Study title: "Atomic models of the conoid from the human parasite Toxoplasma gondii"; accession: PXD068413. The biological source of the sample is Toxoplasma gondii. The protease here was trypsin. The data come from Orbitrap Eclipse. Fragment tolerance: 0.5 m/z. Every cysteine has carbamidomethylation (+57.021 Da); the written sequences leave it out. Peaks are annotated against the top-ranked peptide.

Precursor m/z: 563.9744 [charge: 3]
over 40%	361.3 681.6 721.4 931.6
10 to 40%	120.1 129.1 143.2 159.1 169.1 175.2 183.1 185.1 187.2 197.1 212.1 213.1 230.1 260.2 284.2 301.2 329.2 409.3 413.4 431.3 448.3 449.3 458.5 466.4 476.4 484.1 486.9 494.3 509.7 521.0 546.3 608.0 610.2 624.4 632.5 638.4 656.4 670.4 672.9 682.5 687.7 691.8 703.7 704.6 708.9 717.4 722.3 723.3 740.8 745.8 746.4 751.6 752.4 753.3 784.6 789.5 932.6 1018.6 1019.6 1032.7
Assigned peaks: 175.2 (y1+); 409.3 (y3+); 284.2 (y5++); 624.4 (y6+); 721.4 (y7+); 361.3 (y7++); 931.6 (y9+); 466.4 (y9++); 1018.6 (y10+); 608.0 (y12++); 681.6 (y13++); 159.1 (b2+); 230.1 (b3+); 329.2 (b4+); 212.1 (b3-H2O+); 632.5 (b14-H2O++); 301.2 (a4+); 476.4 (b5+ or b10-H2O++); 120.1 (imm F); 722.3 (y7+ iso1); 932.6 (y9+ iso1); 1019.6 (y10+ iso1)
Proposed sequence: GTAVFPVSPLPGSAPHR
Assignment confidence: high, 99%
Alternative assignments: n/a
Modifications: none
Precursor mass error: +0.9 ppm
Intensity explained: 53%
Bonds covered: 11 of 16
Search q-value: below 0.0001
Protein: Uncharacterized protein (TGME49_247050, S8EV82)
Position in protein: 1217-1233
Organism: Toxoplasma gondii
Measured neutral mass: 1688.901 Da
Residues the ladder does not order: G1-T2, P6-V7, P9-L10, S13-A14, P15-H16